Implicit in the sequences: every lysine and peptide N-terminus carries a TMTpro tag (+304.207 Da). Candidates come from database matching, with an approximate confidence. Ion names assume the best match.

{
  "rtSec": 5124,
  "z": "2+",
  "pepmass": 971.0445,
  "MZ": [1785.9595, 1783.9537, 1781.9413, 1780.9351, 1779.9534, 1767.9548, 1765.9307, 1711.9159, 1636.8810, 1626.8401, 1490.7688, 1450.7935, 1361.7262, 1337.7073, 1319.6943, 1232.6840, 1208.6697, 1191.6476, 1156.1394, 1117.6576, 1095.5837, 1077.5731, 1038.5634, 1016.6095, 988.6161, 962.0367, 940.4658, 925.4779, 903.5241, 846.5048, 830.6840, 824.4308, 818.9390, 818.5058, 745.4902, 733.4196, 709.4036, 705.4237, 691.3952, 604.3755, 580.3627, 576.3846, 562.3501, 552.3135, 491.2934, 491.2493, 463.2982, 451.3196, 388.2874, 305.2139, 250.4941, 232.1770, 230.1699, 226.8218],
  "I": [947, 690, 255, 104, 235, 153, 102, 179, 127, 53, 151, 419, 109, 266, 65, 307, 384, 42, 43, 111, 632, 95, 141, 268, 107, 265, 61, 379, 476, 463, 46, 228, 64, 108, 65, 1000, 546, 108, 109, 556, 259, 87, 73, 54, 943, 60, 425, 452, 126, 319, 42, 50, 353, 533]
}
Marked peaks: 451.3196 is y1 +K; 580.3627 is y2 +E; 709.4036 is y3 +E; 824.4308 is y4 +D; 925.4779 is y5 +T; 1038.5634 is y6 +L; 1095.5837 is y7 +G; 1208.6697 is y8 +L; 1337.7073 is y9 +E; 1450.7935 is y10 +L; 491.2934 is b1 +W; 604.3755 is b2 +L; 733.4196 is b3 +E; 846.5048 is b4 +L; 903.5241 is b5 +G; 1016.6095 is b6 +L; 1117.6576 is b7 +T; 1232.6840 is b8 +D; 1361.7262 is b9 +E; 1490.7688 is b10 +E; 562.3501 is y2-18; 691.3952 is y3-18; 1077.5731 is y7-18; 1191.6476 is y8-17; 1319.6943 is y9-18; 463.2982 is a1; 576.3846 is a2; 705.4237 is a3; 818.5058 is a4; 988.6161 is a6; 962.0367 is p-18^2; 305.2139 is whole tag
Likeliest peptide: WLELGLTDEEK
Certainty: confident
Elemental formula: C76[13C]14H143N15[15N]4O27 | Precursor mass error: -0.4 ppm | Share of listed intensity explained: 69% | Neutral mass: 1940.074 Da

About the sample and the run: Digest: trypsin. Spectra were acquired on Orbitrap Fusion Lumos.